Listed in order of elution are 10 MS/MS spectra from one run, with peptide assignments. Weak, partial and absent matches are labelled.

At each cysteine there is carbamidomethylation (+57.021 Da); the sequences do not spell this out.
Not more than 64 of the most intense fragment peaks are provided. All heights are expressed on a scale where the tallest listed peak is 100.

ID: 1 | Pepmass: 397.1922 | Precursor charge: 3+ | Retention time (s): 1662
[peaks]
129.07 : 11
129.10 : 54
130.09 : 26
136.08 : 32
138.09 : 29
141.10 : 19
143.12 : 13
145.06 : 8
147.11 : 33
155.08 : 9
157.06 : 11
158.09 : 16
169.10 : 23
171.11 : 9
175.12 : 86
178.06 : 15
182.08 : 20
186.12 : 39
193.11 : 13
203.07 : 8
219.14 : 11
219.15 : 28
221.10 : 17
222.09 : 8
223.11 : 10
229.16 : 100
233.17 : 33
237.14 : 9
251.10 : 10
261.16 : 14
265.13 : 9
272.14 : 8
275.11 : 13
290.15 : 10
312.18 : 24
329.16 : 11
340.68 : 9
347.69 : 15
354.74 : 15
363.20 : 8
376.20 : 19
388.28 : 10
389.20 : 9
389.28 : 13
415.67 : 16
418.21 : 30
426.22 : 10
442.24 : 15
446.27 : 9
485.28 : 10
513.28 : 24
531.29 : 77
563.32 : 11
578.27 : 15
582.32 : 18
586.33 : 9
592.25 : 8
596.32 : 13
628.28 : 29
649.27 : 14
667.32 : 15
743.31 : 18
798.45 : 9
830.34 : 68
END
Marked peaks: 175.12 (y(1)), 312.18 (y(2)), 426.22 (y(3)), 628.28 (y(5)), 743.31 (y(6)), 830.34 (y(7)), 415.67 (y(7)^2), 261.16 (b(2)), 158.09 (y(1)-NH3), 233.17 (a(2))
Call: LFVSDSN[+0.9840]NHR
ID confidence: highly likely, 95%
Mods: deamidation on N7; Theoretical neutral mass: 1188.5524 Da; Protein's organism: Chlamydomonas reinhardtii

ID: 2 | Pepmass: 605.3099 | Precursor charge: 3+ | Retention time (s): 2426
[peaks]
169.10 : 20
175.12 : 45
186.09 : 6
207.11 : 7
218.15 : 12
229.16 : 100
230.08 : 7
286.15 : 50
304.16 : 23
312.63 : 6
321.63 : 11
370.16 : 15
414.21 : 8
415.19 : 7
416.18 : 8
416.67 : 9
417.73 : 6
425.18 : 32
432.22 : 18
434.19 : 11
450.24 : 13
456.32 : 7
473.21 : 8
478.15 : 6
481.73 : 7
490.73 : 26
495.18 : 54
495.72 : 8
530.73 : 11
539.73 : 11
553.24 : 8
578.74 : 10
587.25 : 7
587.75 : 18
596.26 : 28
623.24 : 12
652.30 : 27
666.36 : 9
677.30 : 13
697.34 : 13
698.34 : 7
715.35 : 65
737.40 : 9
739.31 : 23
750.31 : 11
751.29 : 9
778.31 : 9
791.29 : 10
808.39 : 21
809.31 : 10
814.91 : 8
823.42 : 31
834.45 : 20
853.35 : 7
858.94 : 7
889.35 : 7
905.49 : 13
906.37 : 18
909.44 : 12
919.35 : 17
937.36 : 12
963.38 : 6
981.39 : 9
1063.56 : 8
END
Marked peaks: 218.15 (y(2)), 450.24 (y(4)), 652.30 (y(6)), 808.39 (y(8)), 909.44 (y(9)), 823.42 (y(16)^2), 858.94 (y(17)^2), 169.10 (b(2)), 834.45 (b(8)), 417.73 (b(8)^2), 905.49 (b(9)), 1063.56 (b(11)), 666.36 (internal-PRPVSE)
Call: PAPRPVSEATGVSDTMAK
ID confidence: almost certain, 99%
Mods: none; Theoretical neutral mass: 1812.9040 Da; Protein's organism: Chlamydomonas reinhardtii

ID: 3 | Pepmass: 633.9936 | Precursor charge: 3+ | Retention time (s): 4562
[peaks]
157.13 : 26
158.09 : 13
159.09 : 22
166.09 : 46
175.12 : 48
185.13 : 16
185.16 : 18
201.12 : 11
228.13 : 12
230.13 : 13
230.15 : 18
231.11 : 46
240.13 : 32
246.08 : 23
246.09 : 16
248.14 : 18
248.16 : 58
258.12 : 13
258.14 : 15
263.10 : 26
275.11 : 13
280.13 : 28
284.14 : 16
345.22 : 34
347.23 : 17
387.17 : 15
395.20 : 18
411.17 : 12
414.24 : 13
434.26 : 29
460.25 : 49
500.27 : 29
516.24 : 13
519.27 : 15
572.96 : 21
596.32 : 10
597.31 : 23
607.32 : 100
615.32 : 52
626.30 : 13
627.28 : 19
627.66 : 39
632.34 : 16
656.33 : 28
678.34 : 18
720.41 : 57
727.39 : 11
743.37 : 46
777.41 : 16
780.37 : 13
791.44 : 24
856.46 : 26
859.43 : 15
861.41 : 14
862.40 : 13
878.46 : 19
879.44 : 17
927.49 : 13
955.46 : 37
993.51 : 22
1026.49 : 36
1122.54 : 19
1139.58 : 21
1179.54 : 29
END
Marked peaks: 175.12 (y(1)), 345.22 (y(3)), 460.25 (y(4)), 607.32 (y(5)), 720.41 (y(6)), 791.44 (y(7)), 993.51 (y(9)), 1122.54 (y(10)), 258.14 (b(2)), 395.20 (b(3)), 678.34 (b(5)), 777.41 (b(6)), 1179.54 (b(10)), 158.09 (y(1)-NH3), 240.13 (b(2)-H2O), 230.15 (a(2)), 627.28 (internal-PWVED), 159.09 (immonium W)
Call: KEHPWVEDSALFDVAR via the M+1 peak
ID confidence: highly likely, 90%
Mods: none; Theoretical neutral mass: 1897.9323 Da

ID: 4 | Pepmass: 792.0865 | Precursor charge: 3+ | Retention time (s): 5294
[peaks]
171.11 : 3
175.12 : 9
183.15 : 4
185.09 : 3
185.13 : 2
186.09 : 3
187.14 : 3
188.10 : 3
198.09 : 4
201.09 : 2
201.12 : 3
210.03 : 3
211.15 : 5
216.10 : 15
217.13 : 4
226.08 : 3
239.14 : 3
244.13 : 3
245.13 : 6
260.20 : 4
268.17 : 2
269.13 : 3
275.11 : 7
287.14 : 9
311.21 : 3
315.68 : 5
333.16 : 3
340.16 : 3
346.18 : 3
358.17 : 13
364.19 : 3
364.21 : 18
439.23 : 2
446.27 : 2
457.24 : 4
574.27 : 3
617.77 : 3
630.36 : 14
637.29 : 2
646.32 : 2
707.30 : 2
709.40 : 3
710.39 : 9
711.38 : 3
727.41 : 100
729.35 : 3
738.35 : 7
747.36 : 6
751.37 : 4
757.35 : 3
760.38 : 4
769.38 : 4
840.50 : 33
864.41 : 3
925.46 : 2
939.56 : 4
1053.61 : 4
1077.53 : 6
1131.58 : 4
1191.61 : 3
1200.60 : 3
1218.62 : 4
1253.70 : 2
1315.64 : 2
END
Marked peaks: 175.12 (y(1)), 446.27 (y(4)), 630.36 (y(6)), 315.68 (y(6)^2), 727.41 (y(7)), 364.21 (y(7)^2), 840.50 (y(8)), 939.56 (y(9)), 1053.61 (y(10)), 216.10 (b(2)), 287.14 (b(3)), 358.17 (b(4)), 457.24 (b(5)), 1191.61 (b(13)), 709.40 (y(7)-H2O), 198.09 (b(2)-H2O), 269.13 (b(3)-H2O), 340.16 (b(4)-H2O), 439.23 (b(5)-H2O), 710.39 (b(8)-H2O), 188.10 (a(2)), 171.11 (internal-AV), 183.15 (internal-LP-CO), 185.09 (internal-PS), 201.09 (internal-AE), 201.12 (internal-VT), 211.15 (internal-LP), 244.13 (internal-TAA)
Call: NTAAVTGLTSGFAENVLPPSATVR via the M+1 peak
ID confidence: almost certain, 99%
Mods: none; Theoretical neutral mass: 2372.2336 Da; Protein's organism: Chlamydomonas reinhardtii

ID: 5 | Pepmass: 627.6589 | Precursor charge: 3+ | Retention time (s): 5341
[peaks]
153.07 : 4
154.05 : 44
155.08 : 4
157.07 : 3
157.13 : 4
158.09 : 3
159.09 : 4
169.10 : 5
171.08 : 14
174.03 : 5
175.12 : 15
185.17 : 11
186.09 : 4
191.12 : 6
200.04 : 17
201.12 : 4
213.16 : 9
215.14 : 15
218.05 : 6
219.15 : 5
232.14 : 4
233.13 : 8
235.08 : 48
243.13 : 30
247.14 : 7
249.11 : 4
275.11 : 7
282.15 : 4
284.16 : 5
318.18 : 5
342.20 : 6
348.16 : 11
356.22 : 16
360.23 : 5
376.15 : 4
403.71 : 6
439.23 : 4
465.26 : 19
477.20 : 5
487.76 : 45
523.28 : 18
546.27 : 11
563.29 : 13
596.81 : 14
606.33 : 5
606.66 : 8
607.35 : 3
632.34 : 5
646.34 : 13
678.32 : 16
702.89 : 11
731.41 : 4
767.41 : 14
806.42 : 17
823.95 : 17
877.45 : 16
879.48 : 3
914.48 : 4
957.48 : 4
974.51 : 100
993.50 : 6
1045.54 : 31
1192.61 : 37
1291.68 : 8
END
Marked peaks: 175.12 (y(1)), 232.14 (y(2)), 563.29 (y(4)), 678.32 (y(5)), 806.42 (y(6)), 403.71 (y(6)^2), 877.45 (y(7)), 439.23 (y(7)^2), 974.51 (y(8)), 487.76 (y(8)^2), 1045.54 (y(9)), 523.28 (y(9)^2), 1192.61 (y(10)), 596.81 (y(10)^2), 1291.68 (y(11)), 646.34 (y(11)^2), 702.89 (y(12)^2), 767.41 (y(13)^2), 823.95 (y(14)^2), 235.08 (b(2)), 348.16 (b(3)), 477.20 (b(4)), 158.09 (y(1)-NH3), 546.27 (y(4)-NH3), 957.48 (y(8)-NH3), 171.08 (b(2)-CH4SO), 284.16 (b(3)-CH4SO), 606.33 (parent-CH4SO^3), 169.10 (internal-AP), 185.17 (internal-LV-CO), 213.16 (internal-LV), 215.14 (internal-LE-CO), 219.15 (internal-VF-CO), 243.13 (internal-LE), 247.14 (internal-VF), 318.18 (internal-VFA), 342.20 (internal-ELV), 356.22 (internal-LEL), 360.23 (internal-LVF), 159.09 (immonium W), 606.66 (parent-CH4SO^3 iso1)
Call: SM[+15.9949]LELVFAPAKDW[+31.9898]IGR
ID confidence: highly likely, 90%
Mods: oxidation on M2 and dioxidation on W13; Theoretical neutral mass: 1879.9502 Da; Protein's organism: Chlamydomonas reinhardtii

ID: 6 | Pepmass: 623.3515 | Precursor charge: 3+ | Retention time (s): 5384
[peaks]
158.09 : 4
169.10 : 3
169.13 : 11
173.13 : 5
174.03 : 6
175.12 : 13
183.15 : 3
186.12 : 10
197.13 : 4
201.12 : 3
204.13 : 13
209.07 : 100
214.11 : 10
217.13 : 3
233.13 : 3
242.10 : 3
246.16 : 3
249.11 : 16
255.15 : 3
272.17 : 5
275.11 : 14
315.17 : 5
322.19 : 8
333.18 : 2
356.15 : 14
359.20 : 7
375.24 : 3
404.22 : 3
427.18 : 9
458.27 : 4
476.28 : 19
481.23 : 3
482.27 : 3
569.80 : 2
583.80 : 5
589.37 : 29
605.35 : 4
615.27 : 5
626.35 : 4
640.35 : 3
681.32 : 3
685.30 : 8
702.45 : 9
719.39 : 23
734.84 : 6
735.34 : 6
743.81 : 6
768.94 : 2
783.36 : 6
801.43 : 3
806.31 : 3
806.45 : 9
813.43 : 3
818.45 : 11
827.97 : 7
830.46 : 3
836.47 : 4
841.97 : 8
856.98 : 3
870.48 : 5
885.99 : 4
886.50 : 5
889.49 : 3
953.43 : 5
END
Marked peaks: 175.12 (y(1)), 375.24 (y(3)), 476.28 (y(4)), 589.37 (y(5)), 702.45 (y(6)), 886.50 (y(8)), 806.45 (y(14)^2), 583.80 (b(11)^2), 640.35 (b(12)^2), 158.09 (y(1)-NH3), 458.27 (y(4)-H2O), 169.10 (b(4)-NH3^2), 818.45 (b(8)-NH3), 482.27 (internal-PVER)
Call: AGKPVERPFSD[-18.0106]ILTSIR
ID confidence: about even, 50%
Lower-ranked matches: AGKPVERPFS[-18.0106]DILTSIR [less likely, 35%]; AGKPVE[-18.0106]RPFSDILTSIR [less likely, 5%]
The doubt is over which residue is modified.
Protein's organism: Chlamydomonas reinhardtii

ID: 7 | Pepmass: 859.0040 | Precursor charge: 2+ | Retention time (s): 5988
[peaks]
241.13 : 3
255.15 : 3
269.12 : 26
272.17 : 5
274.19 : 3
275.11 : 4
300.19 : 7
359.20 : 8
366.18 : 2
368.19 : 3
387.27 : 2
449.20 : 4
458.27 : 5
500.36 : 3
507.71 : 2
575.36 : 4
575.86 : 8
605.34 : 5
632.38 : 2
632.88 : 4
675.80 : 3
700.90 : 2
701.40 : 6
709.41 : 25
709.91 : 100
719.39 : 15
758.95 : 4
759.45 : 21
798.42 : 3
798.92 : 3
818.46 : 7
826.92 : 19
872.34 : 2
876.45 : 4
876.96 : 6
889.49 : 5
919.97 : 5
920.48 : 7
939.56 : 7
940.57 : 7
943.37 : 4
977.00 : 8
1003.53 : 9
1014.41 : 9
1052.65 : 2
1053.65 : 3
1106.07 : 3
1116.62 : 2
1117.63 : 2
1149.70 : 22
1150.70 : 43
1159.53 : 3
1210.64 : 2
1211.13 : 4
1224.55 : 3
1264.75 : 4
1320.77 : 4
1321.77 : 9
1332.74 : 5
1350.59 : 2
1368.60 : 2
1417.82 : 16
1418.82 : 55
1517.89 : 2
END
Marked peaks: 274.19 (y(2)), 387.27 (y(3)), 500.36 (y(4)), 939.56 (y(8)), 1052.65 (y(9)), 1149.70 (y(10)), 575.36 (y(10)^2), 632.38 (y(11)^2), 1320.77 (y(12)), 1417.82 (y(13)), 709.41 (y(13)^2), 758.95 (y(14)^2), 300.19 (b(3)), 700.90 (y(13)-NH3^2), 876.45 (b(9)-NH3), 940.57 (y(8) iso1)
Call: TVVPGNPLDD[-18.0106]VKLLVR
ID confidence: about even, 55%
Lower-ranked matches: TVVPGNPLD[-18.0106]DVKLLVR [less likely, 25%]; something unlisted [less likely, 20%]
The doubt is over which residue is modified.
Protein's organism: Chlamydomonas reinhardtii

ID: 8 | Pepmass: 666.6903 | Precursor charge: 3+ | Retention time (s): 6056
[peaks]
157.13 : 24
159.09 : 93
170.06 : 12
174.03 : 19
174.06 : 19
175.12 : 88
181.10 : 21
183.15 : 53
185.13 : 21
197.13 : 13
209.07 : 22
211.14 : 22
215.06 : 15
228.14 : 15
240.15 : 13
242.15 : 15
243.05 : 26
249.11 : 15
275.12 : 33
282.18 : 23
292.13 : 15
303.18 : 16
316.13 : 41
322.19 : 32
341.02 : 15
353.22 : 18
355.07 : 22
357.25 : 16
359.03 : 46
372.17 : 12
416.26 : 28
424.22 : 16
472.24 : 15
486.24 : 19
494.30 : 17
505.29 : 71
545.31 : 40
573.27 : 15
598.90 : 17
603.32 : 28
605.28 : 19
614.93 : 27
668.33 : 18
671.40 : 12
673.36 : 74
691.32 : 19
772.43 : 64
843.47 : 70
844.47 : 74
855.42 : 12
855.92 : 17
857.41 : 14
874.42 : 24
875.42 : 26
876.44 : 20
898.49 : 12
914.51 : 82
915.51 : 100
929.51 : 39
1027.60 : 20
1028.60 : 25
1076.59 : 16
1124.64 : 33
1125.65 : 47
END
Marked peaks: 175.12 (y(1)), 303.18 (y(2)), 416.26 (y(3)), 545.31 (y(4)), 673.36 (y(5)), 772.43 (y(6)), 843.47 (y(7)), 914.51 (y(8)), 1027.60 (y(9)), 1124.64 (y(10)), 185.13 (b(2)), 874.42 (b(8)), 505.29 (y(9)-H2O^2), 486.24 (b(4)-NH3), 157.13 (a(2)), 183.15 (internal-PL-CO), 211.14 (internal-PL), 228.14 (internal-VQ), 242.15 (internal-LQ), 282.18 (internal-PLA), 353.22 (internal-PLAA), 372.17 (internal-GAGW), 159.09 (immonium W), 844.47 (y(7) iso1), 875.42 (b(8) iso1), 1028.60 (y(9) iso1)
Call: LAW[+3.9949]QGAGWPLAAVQELQR
ID confidence: about even, 45%
Lower-ranked matches: LAWQGAGW[+3.9949]PLAAVQELQR [about even, 45%]; something unlisted [less likely, 10%]
The doubt is over which residue is modified.
Protein's organism: Chlamydomonas reinhardtii

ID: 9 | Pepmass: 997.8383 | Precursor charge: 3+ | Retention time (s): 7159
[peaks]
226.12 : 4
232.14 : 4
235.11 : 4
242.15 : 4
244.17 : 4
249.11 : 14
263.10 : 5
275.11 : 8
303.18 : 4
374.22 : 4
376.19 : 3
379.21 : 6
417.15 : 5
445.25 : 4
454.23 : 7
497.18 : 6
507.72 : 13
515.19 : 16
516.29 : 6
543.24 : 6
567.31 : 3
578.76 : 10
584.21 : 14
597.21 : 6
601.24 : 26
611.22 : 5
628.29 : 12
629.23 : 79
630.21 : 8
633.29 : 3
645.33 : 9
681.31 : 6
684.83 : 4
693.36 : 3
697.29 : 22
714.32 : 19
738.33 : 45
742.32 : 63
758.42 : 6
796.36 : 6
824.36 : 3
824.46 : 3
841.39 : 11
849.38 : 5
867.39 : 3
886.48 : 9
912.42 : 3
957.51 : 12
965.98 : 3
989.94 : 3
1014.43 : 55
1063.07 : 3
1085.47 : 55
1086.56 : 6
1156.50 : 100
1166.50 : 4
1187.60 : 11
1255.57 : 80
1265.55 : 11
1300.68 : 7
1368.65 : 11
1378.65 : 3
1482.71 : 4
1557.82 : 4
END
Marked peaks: 303.18 (y(3)), 374.22 (y(4)), 445.25 (y(5)), 516.29 (y(6)), 645.33 (y(7)), 758.42 (y(8)), 886.48 (y(9)), 957.51 (y(10)), 1086.56 (y(11)), 1187.60 (y(12)), 1300.68 (y(13)), 1557.82 (y(16)), 1063.07 (y(21)^2), 263.10 (b(2)), 376.19 (b(3)), 633.29 (b(5)), 867.39 (b(7)), 849.38 (b(7)-H2O), 235.11 (a(2))
Call: DFLQESFPQ[+0.9840]LDIGSLLTEAQLEAAAGAR
ID confidence: highly likely, 85%
Lower-ranked matches: something unlisted [less likely, 15%]
Mods: deamidation on Q9; Theoretical neutral mass: 2990.4873 Da; Protein's organism: Chlamydomonas reinhardtii

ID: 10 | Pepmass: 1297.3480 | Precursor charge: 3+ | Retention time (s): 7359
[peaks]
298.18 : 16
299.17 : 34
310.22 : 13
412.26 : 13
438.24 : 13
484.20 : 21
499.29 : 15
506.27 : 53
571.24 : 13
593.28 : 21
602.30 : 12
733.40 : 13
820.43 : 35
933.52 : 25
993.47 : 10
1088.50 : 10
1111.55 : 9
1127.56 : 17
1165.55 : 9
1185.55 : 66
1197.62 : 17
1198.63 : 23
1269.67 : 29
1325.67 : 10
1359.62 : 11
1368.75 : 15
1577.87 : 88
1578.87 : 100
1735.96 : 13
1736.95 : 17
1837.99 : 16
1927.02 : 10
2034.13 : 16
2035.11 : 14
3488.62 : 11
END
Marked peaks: 506.27 (y(4)), 733.40 (y(6)), 820.43 (y(7)), 933.52 (y(8)), 1197.62 (y(10)), 1577.87 (y(14)), 1735.96 (y(16)), 299.17 (b(3)), 412.26 (b(4)), 499.29 (b(5)), 1325.67 (b(13)), 298.18 (internal-ISP), 310.22 (internal-PIV), 484.20 (internal-PVN[+0.9840]GD), 1198.63 (y(10) iso1), 1578.87 (y(14) iso1)
Call: AQVISPVN[+0.9840]GDPFVGMLETPVTSAPIVATYLSNLPAYR via the M+1 peak
ID confidence: about even, 60%
Lower-ranked matches: AQVISPVNGDPFVGMLETPVTSAPIVATYLSNLPAYR via the M+2 peak [less likely, 30%]
The extra dalton could be deamidation or an isotope peak.
Protein's organism: Chlamydomonas reinhardtii

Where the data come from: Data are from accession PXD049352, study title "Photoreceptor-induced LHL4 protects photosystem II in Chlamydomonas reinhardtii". Species: Chlamydomonas reinhardtii. Peptides were generated by digestion with trypsin. MS/MS acquired on Orbitrap Exploris 480.